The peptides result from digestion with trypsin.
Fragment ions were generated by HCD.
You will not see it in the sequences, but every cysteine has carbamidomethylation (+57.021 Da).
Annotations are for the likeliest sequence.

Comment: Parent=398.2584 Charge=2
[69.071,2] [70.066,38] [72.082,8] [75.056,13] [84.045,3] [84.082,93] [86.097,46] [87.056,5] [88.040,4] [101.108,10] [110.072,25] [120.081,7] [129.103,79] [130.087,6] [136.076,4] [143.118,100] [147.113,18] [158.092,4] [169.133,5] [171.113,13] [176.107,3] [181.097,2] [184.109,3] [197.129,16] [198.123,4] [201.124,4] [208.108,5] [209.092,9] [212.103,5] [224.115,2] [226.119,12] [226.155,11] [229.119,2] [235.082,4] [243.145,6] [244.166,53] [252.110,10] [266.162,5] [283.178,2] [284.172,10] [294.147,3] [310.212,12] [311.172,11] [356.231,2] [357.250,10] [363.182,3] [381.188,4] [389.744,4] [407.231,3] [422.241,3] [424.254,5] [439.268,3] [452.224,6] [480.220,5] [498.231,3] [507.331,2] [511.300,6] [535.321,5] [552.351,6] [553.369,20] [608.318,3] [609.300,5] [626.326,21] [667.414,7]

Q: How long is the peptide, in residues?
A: Residue count: 7.

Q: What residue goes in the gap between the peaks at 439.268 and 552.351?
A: With a residue mass of 113.084, leucine or isoleucine (L/I) matches the gap of 113.083.

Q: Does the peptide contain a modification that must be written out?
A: None to report.

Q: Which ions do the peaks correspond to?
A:
147.11 → y1 +K
244.17 → y2 +P
357.25 → y3 +L
553.37 → y5 +PV
667.41 → y6 +N
243.15 → b2 +KN
439.27 → b4 +PV
552.35 → b5 +L
129.10 → y1-H2O
130.09 → y1-NH3
226.16 → y2-H2O
226.12 → b2-NH3
422.24 → b4-NH3
535.32 → b5-NH3
101.11 → a1
389.74 → prec-NH3++
310.21 → PVL internal
311.17 → NPV internal
424.25 → NPVL internal
70.07 → P immonium
72.08 → V immonium
84.08 → K-NH3 immonium
86.10 → L/I immonium
87.06 → N immonium

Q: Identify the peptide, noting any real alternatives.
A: KNPVLPK
How sure: secure

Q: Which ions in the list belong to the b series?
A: b2, b4 and b5.